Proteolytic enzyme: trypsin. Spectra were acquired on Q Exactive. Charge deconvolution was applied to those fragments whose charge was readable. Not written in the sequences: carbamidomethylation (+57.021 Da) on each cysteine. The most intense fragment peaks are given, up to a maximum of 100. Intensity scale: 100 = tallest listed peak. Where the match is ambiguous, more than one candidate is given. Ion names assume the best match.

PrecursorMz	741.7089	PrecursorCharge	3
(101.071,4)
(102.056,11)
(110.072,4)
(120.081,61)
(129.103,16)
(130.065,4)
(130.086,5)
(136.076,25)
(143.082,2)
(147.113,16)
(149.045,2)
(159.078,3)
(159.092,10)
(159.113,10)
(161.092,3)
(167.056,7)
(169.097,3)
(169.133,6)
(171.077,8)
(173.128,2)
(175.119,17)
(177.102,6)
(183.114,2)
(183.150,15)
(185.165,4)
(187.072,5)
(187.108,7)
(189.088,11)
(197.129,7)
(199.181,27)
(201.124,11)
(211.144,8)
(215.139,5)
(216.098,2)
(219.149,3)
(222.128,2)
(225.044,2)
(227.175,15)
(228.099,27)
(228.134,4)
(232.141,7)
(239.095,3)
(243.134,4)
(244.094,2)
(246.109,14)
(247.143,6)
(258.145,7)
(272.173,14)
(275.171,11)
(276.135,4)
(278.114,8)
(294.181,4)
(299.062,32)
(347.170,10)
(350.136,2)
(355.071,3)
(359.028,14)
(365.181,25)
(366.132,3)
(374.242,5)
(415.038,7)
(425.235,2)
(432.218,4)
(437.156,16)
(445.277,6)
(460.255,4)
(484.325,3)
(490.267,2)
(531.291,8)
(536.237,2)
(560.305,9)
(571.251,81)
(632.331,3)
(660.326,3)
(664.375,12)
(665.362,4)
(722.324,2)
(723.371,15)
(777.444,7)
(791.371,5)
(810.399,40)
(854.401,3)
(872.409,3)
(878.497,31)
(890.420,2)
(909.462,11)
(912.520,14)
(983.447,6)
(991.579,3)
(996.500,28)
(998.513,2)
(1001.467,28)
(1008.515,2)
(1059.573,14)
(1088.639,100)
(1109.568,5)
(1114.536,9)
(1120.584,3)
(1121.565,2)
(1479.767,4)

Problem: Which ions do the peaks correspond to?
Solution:
m/z 147.113: y1
m/z 275.171: y2
m/z 374.242: y3
m/z 445.277: y4
m/z 560.305: y5
m/z 723.371: y6
m/z 810.399: y7
m/z 909.462: y8
m/z 996.500: y9
m/z 1109.568: y10
m/z 227.175: b2
m/z 872.409: b8
m/z 1001.467: b9
m/z 1114.536: b10
m/z 129.103: y1-H2O
m/z 130.086: y1-NH3
m/z 258.145: y2-NH3
m/z 854.401: b8-H2O
m/z 983.447: b9-H2O
m/z 199.181: a2
m/z 244.094: EGG internal
m/z 350.136: YDA internal
m/z 366.132: SYD internal
m/z 101.071: imm. Q
m/z 102.056: imm. E
m/z 136.076: imm. Y
m/z 159.092: imm. W

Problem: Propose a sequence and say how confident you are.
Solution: IIEGGEWSELLSVSYDAVQK (confidence 99%)

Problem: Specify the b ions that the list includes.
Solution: b2, b8, b9 and b10.